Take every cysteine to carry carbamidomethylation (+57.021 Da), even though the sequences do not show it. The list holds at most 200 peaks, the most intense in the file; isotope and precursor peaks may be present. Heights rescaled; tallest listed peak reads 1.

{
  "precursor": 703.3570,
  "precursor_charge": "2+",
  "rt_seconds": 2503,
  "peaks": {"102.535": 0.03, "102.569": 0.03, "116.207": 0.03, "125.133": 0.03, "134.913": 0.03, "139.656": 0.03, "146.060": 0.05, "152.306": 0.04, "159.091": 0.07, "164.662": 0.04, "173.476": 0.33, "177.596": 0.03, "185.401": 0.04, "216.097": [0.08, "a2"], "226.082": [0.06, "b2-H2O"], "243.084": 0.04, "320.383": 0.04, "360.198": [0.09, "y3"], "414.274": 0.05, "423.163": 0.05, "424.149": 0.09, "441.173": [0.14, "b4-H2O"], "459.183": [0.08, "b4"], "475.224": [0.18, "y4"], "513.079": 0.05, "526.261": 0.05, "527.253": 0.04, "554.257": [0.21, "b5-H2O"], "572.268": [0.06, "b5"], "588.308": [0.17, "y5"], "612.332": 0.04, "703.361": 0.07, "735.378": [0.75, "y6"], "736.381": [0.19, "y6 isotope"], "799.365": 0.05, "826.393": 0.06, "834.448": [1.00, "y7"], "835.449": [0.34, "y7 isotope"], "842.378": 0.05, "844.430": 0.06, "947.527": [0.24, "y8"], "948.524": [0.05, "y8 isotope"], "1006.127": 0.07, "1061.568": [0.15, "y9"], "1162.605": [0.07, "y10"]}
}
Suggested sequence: ENTNIVFLDANR
Conf.: 0.99
Mods: none
Elemental formula: C60H96N18O21
Precursor error: -0.2 ppm
Intensity explained: 71%
Backbone bonds with an ion: 8 of 11
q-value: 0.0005
Protein's organism: Schizosaccharomyces japonicus
Observed mass: 1404.699 Da
Order not shown by the fragments: E1-N2, A10-R12

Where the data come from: Organism of origin: Schizosaccharomyces japonicus. Conditions of this sample: material: vegetative cells; genotype: parental strain (untagged); treatment: no bait (parental control); extract: streptavidin enrichment of biotinylated proteins. Enzymatic digestion was performed using trypsin. Spectra from Orbitrap Fusion, fragmentation method HCD.